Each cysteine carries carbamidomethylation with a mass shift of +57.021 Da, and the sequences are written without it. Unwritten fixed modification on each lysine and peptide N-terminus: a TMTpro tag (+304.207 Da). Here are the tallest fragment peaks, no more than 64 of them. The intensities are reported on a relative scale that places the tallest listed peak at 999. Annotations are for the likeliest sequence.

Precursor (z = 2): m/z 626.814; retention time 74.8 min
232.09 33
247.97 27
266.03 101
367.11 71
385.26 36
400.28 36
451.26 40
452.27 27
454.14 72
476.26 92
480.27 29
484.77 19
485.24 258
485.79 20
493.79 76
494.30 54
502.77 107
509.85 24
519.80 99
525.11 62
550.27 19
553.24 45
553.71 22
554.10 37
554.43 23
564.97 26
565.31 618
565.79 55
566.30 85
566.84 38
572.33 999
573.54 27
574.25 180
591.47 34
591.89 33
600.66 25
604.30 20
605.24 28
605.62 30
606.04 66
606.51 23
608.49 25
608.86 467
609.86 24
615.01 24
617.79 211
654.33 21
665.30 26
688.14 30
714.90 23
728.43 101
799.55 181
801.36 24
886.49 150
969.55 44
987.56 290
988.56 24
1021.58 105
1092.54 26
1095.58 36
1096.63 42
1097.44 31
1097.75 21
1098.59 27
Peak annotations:
ion	m/z
y2 +CS	266.03
y3 +T	367.11
y4 +S	454.14
y5 +A	525.11
y7 +LY	801.36
b1 +F	452.27
b2 +L	565.31
b3 +Y	728.43
b4 +A	799.55
b5 +S	886.49
b6 +T	987.56
y2-H2O	247.97
b6-H2O	969.55
prec-H2O++	617.79
b6 M+1	988.56
Candidate: FLYASTCS
Estimated confidence: almost certain
Mods: only the fixed ones | Chemical formula: C50[13C]7H86N10[15N]2O17S | Backbone bonds with an ion: 6 of 7 | Observed mass: 1251.613 Da | Cleavage: one end was not made by the enzyme

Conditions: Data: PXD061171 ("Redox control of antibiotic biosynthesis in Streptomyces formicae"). Origin (species): Streptomyces formicae. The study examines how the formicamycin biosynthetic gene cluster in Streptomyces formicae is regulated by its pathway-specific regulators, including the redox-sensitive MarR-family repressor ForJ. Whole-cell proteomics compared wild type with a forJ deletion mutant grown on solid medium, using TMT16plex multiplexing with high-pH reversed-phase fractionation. Sample details: material: whole-cell biomass; medium: SFM agar; time: 5 days growth. Proteins were cut into peptides with trypsin. Spectra from Orbitrap Eclipse, fragmentation method CID. Fragment tolerance: 0.5 m/z.